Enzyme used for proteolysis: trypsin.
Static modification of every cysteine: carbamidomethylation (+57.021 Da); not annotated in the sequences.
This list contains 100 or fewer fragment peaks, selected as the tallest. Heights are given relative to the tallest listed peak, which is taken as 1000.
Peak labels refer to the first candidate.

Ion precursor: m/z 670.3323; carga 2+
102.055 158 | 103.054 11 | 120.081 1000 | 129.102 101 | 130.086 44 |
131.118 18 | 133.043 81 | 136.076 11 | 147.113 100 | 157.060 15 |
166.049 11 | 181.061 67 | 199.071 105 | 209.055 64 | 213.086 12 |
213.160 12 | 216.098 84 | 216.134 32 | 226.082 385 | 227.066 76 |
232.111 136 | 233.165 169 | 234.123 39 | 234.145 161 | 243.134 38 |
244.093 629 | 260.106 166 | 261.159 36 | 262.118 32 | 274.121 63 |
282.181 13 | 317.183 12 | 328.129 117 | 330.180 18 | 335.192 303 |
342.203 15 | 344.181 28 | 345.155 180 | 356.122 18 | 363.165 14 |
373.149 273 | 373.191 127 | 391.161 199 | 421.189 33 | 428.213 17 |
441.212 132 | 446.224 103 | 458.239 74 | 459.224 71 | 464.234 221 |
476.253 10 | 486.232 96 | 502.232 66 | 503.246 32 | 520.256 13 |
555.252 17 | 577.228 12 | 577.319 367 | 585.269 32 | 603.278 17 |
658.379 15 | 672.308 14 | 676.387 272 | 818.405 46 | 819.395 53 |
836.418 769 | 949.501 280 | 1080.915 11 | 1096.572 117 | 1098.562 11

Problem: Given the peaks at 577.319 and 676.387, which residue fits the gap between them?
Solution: That is a gap of 99.068, so it matches valine (V) (residue mass 99.068).

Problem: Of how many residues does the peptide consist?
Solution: The peptide has 11 residues.

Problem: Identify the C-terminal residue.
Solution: Lysine (K)

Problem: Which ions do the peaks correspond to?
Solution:
  120.081 immonium F
  836.418 y7
  244.093 b2
  226.082 b2-H2O
  577.319 y5
  335.192 y3
  949.501 y8
  373.149 b3-H2O
  676.387 y6
  464.234 y4
  391.161 b3
  233.165 internal-FI-CO
  260.106 internal-CV
  234.145 y2
  102.055 a1
  232.111 internal-CV-CO
  373.191 internal-ICV
  1096.572 y9
  446.224 y4-H2O
  129.102 y1-H2O
  147.113 y1
  486.232 b4-H2O
  216.098 a2
  133.043 immonium C(cam)
  227.066 b2-NH3
  502.232 internal-CVLE
  274.121 internal-IC
  819.395 y7-NH3
  818.405 y7-H2O
  130.086 y1-NH3
  234.123 internal-NF-CO
  243.134 internal-LE
  261.159 internal-FI
  421.189 internal-FIC
  216.134 y2-H2O
  262.118 internal-NF
  344.181 internal-LET
  658.379 y6-H2O
  342.203 internal-VLE
  363.165 a3
  520.256 internal-FICV
  317.183 y3-H2O
  213.160 internal-VL

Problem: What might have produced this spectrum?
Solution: ENFICVLETSK
Confidence: 99%

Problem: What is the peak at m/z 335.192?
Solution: The peak at m/z 335.192 belongs to y3, i.e. the last 3 residues (TSK), charge 1+.

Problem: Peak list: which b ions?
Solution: b2 and b3.